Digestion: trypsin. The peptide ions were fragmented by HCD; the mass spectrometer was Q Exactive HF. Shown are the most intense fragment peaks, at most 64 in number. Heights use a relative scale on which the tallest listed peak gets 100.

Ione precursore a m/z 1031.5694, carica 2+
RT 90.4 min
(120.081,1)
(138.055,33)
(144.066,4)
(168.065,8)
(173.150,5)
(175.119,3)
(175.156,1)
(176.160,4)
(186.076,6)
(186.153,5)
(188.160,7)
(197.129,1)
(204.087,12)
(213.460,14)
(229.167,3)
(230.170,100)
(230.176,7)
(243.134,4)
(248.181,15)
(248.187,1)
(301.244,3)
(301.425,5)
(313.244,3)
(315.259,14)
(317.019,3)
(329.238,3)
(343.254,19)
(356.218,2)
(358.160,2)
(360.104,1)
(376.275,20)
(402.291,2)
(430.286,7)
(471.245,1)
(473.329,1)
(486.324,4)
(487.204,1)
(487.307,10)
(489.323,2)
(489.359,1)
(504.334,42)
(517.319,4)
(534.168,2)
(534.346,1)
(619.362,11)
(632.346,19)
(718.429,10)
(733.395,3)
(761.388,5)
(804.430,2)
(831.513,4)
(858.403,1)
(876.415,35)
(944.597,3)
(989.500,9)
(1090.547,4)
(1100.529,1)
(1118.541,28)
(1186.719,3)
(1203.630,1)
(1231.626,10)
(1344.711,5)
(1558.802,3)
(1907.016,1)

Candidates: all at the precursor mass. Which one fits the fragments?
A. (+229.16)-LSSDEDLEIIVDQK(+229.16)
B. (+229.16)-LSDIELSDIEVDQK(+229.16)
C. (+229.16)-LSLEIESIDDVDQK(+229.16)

It's A: (+229.16)-LSSDEDLEIIVDQK(+229.16). Matched b and y fragment ions: 18 for A, 8 for B and 8 for C.

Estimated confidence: 0.99
Peaks accounted for:
ion	m/z
intact tag	230.170
int. LE	243.134
a(1)	315.259
b(1)	343.254
int. LEI	356.218
int. EDL	358.160
int. DED	360.104
y(1)	376.275
a(2)	402.291
b(2)	430.286
int. DLEI	471.245
y(2)-H2O	486.324
int. EDLE	487.204
y(2)-NH3	487.307
a(3)	489.323
y(2)	504.334
b(3)	517.319
y(3)	619.362
b(4)	632.346
y(4)	718.429
a(5)	733.395
b(5)	761.388
y(5)	831.513
b(6)-H2O	858.403
b(6)	876.415
y(6)	944.597
b(7)	989.500
a(8)	1090.547
b(8)-H2O	1100.529
b(8)	1118.541
y(8)	1186.719
a(9)	1203.630
b(9)	1231.626
b(10)	1344.711
b(12)	1558.802